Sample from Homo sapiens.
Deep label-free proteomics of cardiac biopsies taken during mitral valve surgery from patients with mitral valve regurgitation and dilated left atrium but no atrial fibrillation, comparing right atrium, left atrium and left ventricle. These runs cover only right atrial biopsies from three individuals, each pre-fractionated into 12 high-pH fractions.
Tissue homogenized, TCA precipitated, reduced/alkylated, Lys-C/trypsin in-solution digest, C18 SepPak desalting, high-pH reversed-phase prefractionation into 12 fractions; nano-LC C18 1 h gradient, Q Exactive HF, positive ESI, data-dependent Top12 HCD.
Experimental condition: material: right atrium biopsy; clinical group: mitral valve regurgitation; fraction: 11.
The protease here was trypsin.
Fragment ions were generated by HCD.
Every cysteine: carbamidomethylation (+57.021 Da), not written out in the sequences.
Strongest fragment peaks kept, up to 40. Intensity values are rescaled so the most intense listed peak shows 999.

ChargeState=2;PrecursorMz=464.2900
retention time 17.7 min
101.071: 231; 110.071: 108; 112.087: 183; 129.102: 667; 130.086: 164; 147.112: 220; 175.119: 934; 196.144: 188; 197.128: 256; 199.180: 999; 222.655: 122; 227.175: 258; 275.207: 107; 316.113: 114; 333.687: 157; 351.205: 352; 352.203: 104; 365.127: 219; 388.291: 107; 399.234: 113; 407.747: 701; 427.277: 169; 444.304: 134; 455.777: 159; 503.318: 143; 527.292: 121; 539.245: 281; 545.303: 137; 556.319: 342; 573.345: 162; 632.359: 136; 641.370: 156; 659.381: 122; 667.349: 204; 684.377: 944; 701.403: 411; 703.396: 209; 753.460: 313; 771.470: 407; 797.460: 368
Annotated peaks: 101.07 Imm-Q; 112.09 Imm-R-NH3; 175.12 y1; 199.18 a2; 227.18 b2; 351.21 y5 2+; 399.23 y6-NH3 2+; 407.75 y6 2+; 427.28 y3-NH3; 444.30 y3; 455.78 precursor-NH3 2+; 527.29 internal-QELR; 556.32 y4-NH3; 573.35 y4; 684.38 y5-NH3; 701.40 y5; 753.46 b6; 797.46 y6-NH3
Proposed peptides:
* LLQELRR (confidence 0.40)
* IIQELRR (confidence 0.40)
* LIQELRR (confidence 0.15)
Mass alone cannot separate the I and L versions.
Precursor neutral mass: 926.565 Da